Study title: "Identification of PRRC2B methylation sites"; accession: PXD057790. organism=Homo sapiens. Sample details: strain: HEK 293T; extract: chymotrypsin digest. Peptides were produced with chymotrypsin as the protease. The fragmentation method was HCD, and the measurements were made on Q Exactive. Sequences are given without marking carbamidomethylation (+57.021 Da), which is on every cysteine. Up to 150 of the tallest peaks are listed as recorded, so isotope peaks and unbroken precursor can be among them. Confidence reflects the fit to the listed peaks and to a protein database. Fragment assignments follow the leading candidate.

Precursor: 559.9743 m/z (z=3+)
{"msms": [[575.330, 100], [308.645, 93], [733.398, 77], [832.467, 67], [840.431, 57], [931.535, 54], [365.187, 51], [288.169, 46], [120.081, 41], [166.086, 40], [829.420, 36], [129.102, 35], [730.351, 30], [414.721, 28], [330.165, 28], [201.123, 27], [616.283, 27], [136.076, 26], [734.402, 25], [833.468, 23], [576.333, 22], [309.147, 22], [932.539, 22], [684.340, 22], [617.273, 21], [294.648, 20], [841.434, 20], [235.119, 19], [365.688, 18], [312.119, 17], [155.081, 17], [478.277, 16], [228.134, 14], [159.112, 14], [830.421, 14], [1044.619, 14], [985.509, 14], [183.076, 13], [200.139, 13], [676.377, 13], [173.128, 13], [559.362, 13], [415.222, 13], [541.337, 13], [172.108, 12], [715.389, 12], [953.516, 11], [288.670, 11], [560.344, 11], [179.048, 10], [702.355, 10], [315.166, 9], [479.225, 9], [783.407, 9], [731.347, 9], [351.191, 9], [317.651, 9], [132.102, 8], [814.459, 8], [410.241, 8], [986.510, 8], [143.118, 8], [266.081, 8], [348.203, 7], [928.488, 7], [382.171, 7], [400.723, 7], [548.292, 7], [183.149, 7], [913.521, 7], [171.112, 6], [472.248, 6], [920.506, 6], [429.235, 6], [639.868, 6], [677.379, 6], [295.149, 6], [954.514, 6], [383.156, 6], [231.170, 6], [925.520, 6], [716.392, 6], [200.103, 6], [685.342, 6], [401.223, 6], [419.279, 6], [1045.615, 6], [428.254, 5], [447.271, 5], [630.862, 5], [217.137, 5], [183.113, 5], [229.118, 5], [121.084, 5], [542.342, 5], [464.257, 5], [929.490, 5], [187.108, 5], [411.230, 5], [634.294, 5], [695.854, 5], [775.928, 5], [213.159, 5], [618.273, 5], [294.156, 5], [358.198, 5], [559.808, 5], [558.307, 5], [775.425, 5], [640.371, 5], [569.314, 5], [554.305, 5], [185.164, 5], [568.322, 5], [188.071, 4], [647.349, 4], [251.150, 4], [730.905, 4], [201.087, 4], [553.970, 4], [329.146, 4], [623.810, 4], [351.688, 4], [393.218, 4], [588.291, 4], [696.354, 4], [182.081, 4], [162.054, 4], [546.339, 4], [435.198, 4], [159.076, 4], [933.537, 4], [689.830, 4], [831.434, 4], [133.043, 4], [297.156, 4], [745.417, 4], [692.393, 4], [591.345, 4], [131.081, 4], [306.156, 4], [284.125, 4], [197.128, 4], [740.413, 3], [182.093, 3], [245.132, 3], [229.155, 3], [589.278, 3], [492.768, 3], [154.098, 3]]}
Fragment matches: F immonium (120.081); F immonium isotope (121.084); GT-CO internal (131.081); PG internal (155.081); GT internal (159.076); y1 (166.086); a2 (172.108); b2-H2O (182.093); b2-NH3 (183.076); IV-CO internal (185.164); b2 (200.103); AE internal (201.087); IV internal (213.159); PH internal (235.119); HI internal (251.150); y5^2+ (288.169); y5^2+ isotope (288.670); APH internal (306.156); b6-H2O^2+ (308.645); b6-H2O^2+ isotope (309.147); b3-NH3 (312.119); b6^2+ (317.651); b3 (329.146); PHI internal (348.203); y7-H2O^2+ (358.198); b7-H2O^2+ (365.187); b7-H2O^2+ isotope (365.688); b4-H2O (382.171); b4-NH3 (383.156); b8-H2O^2+ (414.721); b8-H2O^2+ isotope (415.222); EAPH internal (435.198); PHIV internal (447.271); b9-H2O^2+ (464.257); y4 (478.277); b5-H2O (479.225); b10-H2O^2+ (492.768); PHIVV internal (546.339); p-H2O^3+ (553.970); p-H2O^3+ isotope (554.305); y5-NH3 (558.307); y5 (575.330); y5 isotope (576.333); y11^2+ (591.345); b6-H2O (616.283); b6-NH3 (617.273); b6-NH3 isotope (618.273); y12-H2O^2+ (630.862); b6 (634.294); y12^2+ (639.868); y12^2+ isotope (640.371); y6 (676.377); y6 isotope (677.379); y7-H2O (715.389); y7-H2O isotope (716.392); b7-NH3 (730.351); y14-H2O^2+ (730.905); y7 (733.398); y7 isotope (734.402); y15^2+ (775.425); y15^2+ isotope (775.928); y8-H2O (814.459); b8-NH3 (829.420); b8-NH3 isotope (830.421); y8 (832.467); y8 isotope (833.468); y9-H2O (913.521); b9-NH3 (928.488); b9-NH3 isotope (929.490); y9 (931.535); y9 isotope (932.539); y9 2nd isotope (933.537); b10-NH3 (985.509); b10-NH3 isotope (986.510); y10 (1044.619); y10 isotope (1045.615)
Rank 1: QAEAPHIVVGTPGRVF
Assignment confidence: 0.99
PTMs: none | Monoisotopic mass: 1676.8998 Da | Error: +0.7 ppm | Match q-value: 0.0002 | Species: Homo sapiens | Neutral mass: 1676.901 Da | Residues whose order the peaks leave open: G13-V15